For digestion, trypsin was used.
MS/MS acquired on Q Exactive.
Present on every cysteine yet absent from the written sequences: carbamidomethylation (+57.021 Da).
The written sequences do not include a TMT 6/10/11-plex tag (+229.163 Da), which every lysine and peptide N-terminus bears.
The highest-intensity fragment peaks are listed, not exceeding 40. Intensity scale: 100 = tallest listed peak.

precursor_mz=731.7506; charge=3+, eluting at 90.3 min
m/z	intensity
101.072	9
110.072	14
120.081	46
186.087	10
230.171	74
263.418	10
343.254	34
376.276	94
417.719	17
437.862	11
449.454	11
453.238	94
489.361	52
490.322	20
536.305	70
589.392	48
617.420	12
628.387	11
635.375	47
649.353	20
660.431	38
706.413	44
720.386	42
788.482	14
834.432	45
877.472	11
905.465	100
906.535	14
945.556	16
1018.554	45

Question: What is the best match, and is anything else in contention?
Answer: SQFGANAILGVSLAVCK
Confidence in the match: very high

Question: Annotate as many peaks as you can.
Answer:
905.465	b7
376.276	y1
230.171	whole tag
536.305	y2
635.375	y3
120.081	imm. F
1018.554	b8
834.432	b6
706.413	y4
720.386	b5
649.353	b4
906.535	y6
877.472	a7
186.087	internal AN
101.072	imm. Q

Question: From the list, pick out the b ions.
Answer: b4, b5, b6, b7 and b8.